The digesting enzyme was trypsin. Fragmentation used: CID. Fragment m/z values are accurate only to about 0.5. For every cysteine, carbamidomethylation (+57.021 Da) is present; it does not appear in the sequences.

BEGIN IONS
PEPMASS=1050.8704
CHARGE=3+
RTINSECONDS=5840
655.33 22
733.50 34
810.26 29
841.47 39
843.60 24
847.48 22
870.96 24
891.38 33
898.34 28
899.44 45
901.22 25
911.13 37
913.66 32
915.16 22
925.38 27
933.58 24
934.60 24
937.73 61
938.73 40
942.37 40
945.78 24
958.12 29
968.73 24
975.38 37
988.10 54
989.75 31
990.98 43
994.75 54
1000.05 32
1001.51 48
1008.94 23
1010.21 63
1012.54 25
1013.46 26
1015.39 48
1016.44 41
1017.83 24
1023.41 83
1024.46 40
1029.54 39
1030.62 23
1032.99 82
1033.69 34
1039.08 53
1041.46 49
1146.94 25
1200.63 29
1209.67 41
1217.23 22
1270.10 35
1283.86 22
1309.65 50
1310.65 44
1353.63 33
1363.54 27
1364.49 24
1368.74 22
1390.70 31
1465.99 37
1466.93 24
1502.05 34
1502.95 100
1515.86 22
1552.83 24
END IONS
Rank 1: AVAESGGVQVLLDLISSSNPDTSVQAAM[Oxidation]FVK via the M+1 peak
Chance of being right: 0.70
Precursor neutral mass: 3149.589 Da (M+1 peak)
Peak identities: {"1309.65": "y12+", "899.44": "y17++", "1310.65": "y12+ isotope", "1465.99": "b15+", "1270.10": "b26++", "733.50": "b15++", "1390.70": "y27++", "810.26": "y7+", "898.34": "b10+", "1013.46": "y19++", "1552.83": "b16+", "1466.93": "b15+ isotope", "655.33": "y12++"}